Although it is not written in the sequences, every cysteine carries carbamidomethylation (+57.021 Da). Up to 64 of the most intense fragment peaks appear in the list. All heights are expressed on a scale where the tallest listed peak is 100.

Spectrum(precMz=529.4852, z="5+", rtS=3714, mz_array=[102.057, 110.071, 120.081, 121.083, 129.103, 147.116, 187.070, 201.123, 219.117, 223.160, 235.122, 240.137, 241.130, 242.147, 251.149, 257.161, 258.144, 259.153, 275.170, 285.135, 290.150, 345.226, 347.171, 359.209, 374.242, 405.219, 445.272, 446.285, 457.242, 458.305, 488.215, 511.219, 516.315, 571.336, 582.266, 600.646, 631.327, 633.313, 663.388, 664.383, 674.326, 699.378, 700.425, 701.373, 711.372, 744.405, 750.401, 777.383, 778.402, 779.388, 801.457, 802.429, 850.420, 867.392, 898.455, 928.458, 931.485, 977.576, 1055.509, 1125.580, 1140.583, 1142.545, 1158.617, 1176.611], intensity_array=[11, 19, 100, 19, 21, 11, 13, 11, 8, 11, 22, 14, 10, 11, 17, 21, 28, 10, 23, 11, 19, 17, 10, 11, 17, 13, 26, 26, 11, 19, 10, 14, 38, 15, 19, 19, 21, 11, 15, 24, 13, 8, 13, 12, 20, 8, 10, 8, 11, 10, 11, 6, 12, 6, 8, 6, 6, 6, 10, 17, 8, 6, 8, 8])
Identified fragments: 147.12: y1; 275.17: y2; 374.24: y3; 445.27: y4; 516.32: y5; 663.39: y6; 129.10: b2²⁺; 631.33: b5; 744.41: b6; 257.16: y2-H2O; 258.14: y2-NH3; 1140.58: b10-H2O; 1176.61: b21-NH3²⁺; 290.15: int. FAA; 102.06: Imm-E; 110.07: Imm-H; 120.08: Imm-F; 121.08: Imm-F+i
Best hit: KKMNELGEEVKPHFEAIFAAVQK
Posterior probability: 90%
Formula: C120H191N31O34S | Calculated monoisotopic mass: 2642.3890 Da | Precursor mass error: +0.2 ppm | Matched intensity: 42% | Neutral mass: 2642.390 Da | Stretches of unproven order: M3-E5, G7-I17

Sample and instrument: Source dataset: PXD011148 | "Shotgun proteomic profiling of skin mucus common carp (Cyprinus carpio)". The sample is from Cyprinus carpio. Experimental condition: material: skin mucus; treatment: Ichthyophthirius multifiliis exposure by cohabitation; time: 1 day post-exposure; group: exposed 1 day. Peptides were generated by digestion with trypsin. The data come from TripleTOF 5600.